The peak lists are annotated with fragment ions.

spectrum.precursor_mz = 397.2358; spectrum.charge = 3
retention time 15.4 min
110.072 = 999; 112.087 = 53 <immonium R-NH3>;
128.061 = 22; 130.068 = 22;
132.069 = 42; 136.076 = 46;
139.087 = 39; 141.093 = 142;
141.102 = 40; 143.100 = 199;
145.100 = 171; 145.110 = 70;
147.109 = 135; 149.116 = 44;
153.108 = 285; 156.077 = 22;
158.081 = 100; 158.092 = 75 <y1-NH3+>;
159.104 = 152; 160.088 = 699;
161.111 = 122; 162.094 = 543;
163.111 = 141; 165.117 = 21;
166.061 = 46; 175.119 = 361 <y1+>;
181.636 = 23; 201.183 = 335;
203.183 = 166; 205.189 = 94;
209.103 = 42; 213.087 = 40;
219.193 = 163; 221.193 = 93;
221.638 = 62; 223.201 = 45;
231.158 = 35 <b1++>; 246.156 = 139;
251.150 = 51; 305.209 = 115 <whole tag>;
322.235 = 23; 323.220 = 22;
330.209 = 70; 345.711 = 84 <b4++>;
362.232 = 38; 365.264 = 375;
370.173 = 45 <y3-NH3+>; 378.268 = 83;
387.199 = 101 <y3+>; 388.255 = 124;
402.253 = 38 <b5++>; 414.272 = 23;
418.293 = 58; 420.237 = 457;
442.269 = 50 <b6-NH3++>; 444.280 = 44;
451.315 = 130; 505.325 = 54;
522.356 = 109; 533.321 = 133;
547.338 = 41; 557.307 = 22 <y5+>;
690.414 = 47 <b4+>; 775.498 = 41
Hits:
1. (+304.21)-RATGIPDR 0.55
Precursor neutral mass: 1188.686 Da

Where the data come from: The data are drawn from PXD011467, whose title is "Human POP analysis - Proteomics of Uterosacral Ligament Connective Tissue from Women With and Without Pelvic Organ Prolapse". Material from Homo sapiens was analysed. The digestion used trypsin. Measured on Q Exactive.